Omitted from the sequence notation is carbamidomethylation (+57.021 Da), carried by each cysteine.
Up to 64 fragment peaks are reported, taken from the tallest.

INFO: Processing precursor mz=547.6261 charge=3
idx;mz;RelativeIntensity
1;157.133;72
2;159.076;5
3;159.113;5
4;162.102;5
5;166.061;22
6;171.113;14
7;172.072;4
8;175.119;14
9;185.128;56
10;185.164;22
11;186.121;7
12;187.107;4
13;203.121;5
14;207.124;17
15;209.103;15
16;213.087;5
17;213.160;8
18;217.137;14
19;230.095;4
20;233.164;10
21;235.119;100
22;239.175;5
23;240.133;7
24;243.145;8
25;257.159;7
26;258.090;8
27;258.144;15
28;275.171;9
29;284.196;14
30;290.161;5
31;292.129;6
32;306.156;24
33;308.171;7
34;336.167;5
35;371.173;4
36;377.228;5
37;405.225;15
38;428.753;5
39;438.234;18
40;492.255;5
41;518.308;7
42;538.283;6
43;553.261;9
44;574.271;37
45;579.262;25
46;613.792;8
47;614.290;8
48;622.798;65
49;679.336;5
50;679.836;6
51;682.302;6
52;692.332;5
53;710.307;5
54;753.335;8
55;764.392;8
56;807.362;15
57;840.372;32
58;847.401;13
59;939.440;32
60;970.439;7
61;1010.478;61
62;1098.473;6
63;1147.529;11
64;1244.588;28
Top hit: LAVIPHAVSAEDYQK
Certainty: very high
Other possibilities: none found
Theoretical neutral mass: 1639.8570 Da; Mass error: -0.3 ppm; Share of listed intensity explained: 77%; Bonds covered: 13 of 14; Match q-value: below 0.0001; Neutral mass: 1639.856 Da; Order not fixed by the main ion series: Q14-K15
Matched peaks: internal-PH = 235.119, a2 = 157.133, y11++ = 622.798, y9 = 1010.478, b2 = 185.128, y10++ = 574.271, y7 = 840.372, y8 = 939.440, y11 = 1244.588, internal-PHA = 306.156, internal-VI-CO = 185.164, y3 = 438.234, internal-PH-CO = 207.124, internal-HA = 209.103, internal-PHAV = 405.225, y2-NH3 = 258.144, internal-AV = 171.113, b3 = 284.196, y10 = 1147.529, y4 = 553.261, y2 = 275.171, y11-NH3++ = 614.290, y14++ = 764.392, internal-VI = 213.160, y6 = 753.335, y11-H2O++ = 613.792, y2-H2O = 257.159, internal-HAV = 308.171, y5 = 682.302, internal-YQ = 292.129, y12++ isotope = 679.836, internal-VS-CO = 159.113, internal-PHAVS = 492.255, internal-SA = 159.076, y12++ = 679.336, internal-VS = 187.107

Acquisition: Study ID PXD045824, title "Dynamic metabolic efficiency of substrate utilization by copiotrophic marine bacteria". Organisms in this study: Alteromonas macleodii and Ruegeria pomeroyi DSS-3. The proteins were cleaved with trypsin. The spectra were recorded on Orbitrap Fusion.